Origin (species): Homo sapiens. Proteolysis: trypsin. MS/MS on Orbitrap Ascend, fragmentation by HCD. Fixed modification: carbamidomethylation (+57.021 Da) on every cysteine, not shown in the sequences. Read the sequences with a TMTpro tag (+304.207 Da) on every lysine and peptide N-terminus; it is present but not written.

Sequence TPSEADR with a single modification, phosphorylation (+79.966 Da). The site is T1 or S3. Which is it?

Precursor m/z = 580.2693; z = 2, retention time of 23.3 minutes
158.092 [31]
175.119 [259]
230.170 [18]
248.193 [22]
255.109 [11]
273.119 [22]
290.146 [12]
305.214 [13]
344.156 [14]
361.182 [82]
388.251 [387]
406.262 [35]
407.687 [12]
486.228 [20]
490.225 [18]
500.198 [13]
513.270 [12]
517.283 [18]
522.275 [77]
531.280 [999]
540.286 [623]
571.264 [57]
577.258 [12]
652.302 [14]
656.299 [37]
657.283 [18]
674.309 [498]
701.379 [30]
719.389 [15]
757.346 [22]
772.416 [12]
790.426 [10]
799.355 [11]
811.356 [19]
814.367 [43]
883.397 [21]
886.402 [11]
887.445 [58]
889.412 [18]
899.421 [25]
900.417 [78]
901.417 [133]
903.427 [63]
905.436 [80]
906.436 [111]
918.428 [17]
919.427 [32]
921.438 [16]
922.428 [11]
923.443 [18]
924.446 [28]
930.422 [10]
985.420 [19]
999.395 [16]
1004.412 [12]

So it is T1: T[Phospho]PSEADR. What is seen for b1 at 486.228, y5 at 577.258 and y6 at 674.309 fits T1 and does not fit S3.

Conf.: 99%
Assignments:
175.12 → y1
290.15 → y2
361.18 → y3
490.23 → y4
577.26 → y5
674.31 → y6
486.23 → b1
799.36 → b4
985.42 → b6
158.09 → y1-NH3
273.12 → y2-NH3
344.16 → y3-NH3
656.30 → y6-H2O
657.28 → y6-NH3
652.30 → b3-H2O
701.38 → b4-H3PO4
772.42 → b5-H3PO4
887.45 → b6-H3PO4
531.28 → prec-H3PO4++
571.26 → prec-H2O++
500.20 → int PSEAD
305.21 → tag ion